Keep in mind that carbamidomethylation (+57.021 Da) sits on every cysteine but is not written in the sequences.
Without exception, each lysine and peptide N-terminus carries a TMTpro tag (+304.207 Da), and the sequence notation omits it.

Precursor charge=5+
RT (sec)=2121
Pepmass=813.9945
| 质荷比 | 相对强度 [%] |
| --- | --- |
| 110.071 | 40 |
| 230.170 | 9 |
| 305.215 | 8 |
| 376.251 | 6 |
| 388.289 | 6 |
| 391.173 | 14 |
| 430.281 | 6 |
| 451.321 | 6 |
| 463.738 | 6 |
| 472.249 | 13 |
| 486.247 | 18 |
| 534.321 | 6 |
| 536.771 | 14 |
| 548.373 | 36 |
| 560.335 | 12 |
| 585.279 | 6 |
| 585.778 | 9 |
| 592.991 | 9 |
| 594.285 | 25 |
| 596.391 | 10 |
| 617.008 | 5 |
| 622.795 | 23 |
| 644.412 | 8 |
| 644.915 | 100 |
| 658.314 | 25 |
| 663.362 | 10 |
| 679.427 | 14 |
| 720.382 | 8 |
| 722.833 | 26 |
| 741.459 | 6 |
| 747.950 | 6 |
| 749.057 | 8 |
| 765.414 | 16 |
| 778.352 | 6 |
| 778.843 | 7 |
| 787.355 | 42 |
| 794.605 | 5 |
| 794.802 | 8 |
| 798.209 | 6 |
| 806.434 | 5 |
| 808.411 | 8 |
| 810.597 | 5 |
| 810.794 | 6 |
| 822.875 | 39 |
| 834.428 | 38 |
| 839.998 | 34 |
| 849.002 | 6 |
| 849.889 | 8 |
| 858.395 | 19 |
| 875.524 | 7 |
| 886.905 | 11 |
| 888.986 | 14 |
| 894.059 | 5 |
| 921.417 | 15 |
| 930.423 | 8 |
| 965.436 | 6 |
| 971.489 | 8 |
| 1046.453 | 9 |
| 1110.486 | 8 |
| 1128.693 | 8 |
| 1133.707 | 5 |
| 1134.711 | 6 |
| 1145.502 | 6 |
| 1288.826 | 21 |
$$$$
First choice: AASEGNHTDGAEEAAGSCAQAPSHS(ph)PPNKPK [0.98]
Calculated monoisotopic mass: 4064.9469 Da
Precursor error: -2.7 ppm
Share of listed intensity explained: 78%
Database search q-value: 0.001
Species: Homo sapiens
Precursor neutral mass: 4064.936 Da
Termini: one end was not made by the enzyme
Assignments: Imm-H at 110.071, whole tag at 305.215, b1 at 376.251, y6^3+ at 430.281, y1 at 451.321, b7^2+ at 486.247, b3 at 534.321, b8^2+ at 536.771, y2 at 548.373, b9-18^2+ at 585.279, y10^3+ at 592.991, b9^2+ at 594.285, y5^2+ at 596.391, b10^2+ at 622.795, y6^2+ at 644.915, b11^2+ at 658.314, b4 at 663.362, y7-98^2+ at 679.427, b5 at 720.382, b12^2+ at 722.833, int(PPNK) at 741.459, y8-98^2+ at 747.950, b13-18^2+ at 778.352, b13-17^2+ at 778.843, b13^2+ at 787.355, a6 at 806.434, prec-17^5+ at 810.597, prec-17^5+ iso1 at 810.794, b14^2+ at 822.875, b6 at 834.428, y10-98^2+ at 839.998, b15^2+ at 858.395, y11-98^2+ at 875.524, b16^2+ at 886.905, y10^2+ at 888.986, b17-18^2+ at 921.417, b17^2+ at 930.423, b7 at 971.489, b21^2+ at 1145.502, y6 at 1288.826

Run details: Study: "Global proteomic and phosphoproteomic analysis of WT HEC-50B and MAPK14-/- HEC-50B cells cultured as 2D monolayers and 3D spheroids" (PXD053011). Sample species: Homo sapiens. Experimental condition: strain: HEC-50B; material: cells; time: 12 days culture; extract: phosphopeptides (Fe-NTA enrichment); mixed conditions: wild type and MAPK14 knockout, 2D monolayer and 3D spheroid; fraction: 3. The digest was prepared with trypsin. Fragment spectra were generated by HCD and measured on Orbitrap Exploris 480.